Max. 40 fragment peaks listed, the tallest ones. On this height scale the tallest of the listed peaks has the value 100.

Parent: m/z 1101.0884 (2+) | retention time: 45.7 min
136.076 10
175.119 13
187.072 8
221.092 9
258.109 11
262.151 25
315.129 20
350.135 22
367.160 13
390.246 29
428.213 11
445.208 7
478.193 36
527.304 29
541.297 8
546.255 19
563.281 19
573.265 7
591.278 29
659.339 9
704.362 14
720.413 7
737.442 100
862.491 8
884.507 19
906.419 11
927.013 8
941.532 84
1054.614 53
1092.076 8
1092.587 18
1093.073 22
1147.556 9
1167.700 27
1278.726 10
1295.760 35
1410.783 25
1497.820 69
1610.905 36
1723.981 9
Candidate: YGEQLLSDQLLGFPLHKSR
Confidence: secure
Other possibilities: none
Formula: C100H157N27O29
Calculated monoisotopic mass: 2200.1641 Da
Mass error: -0.8 ppm
Bond coverage: 16 of 18
Order not fixed by the main ion series: Y1-G2, P14-L15
Peaks accounted for:
  737.442 y6
  941.532 y8
  1497.820 y13
  1054.614 y9
  478.193 b4
  1610.905 y14
  1295.760 y11
  591.278 b5
  390.246 y3
  527.304 y4
  1167.700 y10
  262.151 y2
  1410.783 y12
  350.135 b3
  315.129 internal GEQ
  884.507 y7
  563.281 a5
  1092.587 precursor-NH3^2
  704.362 b6
  175.119 y1
  906.419 b8
  428.213 internal GEQL
  258.109 internal EQ
  1278.726 y11-NH3
  136.076 imm(Y)
  221.092 b2
  1147.556 b10
  1723.981 y15
  1092.076 precursor-H2O^2
  187.072 internal GE
  862.491 y15^2
  573.265 b5-H2O
  720.413 y6-NH3

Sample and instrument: Fragmented by HCD. The peptides are synthetic standards.